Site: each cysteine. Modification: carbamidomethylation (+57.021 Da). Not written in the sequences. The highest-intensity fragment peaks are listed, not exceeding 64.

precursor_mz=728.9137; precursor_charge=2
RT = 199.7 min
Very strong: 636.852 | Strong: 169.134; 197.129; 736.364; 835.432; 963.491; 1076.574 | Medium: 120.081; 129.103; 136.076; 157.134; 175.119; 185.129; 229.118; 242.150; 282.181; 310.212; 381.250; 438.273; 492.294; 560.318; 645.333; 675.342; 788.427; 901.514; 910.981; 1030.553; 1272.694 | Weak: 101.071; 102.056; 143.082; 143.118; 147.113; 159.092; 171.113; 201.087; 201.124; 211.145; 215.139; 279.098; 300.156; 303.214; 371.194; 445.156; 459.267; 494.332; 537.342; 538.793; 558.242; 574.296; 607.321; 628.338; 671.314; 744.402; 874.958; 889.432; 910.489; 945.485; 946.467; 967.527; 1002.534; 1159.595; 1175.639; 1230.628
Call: ALPVLQVEDGFLR
P(correct): 99%
Not ruled out: -
Mods: none; Intensity explained: 68%; Measured neutral mass: 1455.813 Da; Order not shown by the fragments: A1-L2, G10-L12
Fragment assignments: 101.07 imm. Q | 102.06 imm. E | 120.08 imm. F | 157.13 a2 | 169.13 int(PV-CO) | 175.12 y1 | 185.13 b2 | 197.13 int(PV) | 211.15 int(LP) | 242.15 int(LQ) | 282.18 b3 | 310.21 int(LPV) | 381.25 b4 | 438.27 int(PVLQ) | 492.29 y4 | 494.33 b5 | 537.34 int(PVLQV) | 538.79 y9²⁺ | 607.32 y5 | 628.34 y11-NH3²⁺ | 636.85 y11²⁺ | 736.36 y6 | 835.43 y7 | 945.49 y8-H2O | 946.47 y8-NH3 | 963.49 y8 | 1076.57 y9 | 1175.64 y10 | 1272.69 y11
Further peaks fit a co-eluting peptide: IDAEELLDSAINR (2+, m/z 729.88): 229.12 b2 | 300.16 b3 | 558.24 b5 | 560.32 y5 | 675.34 y6 | 788.43 y7 | 901.51 y8 | 1030.55 y9 | 1159.60 y10 | 1230.63 y11

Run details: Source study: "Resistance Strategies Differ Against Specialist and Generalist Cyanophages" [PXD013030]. Sample details: organism: Synechococcus; treatment: cyanophage infection. For digestion, trypsin was used. The peptide ions were fragmented by HCD; the mass spectrometer was Q Exactive.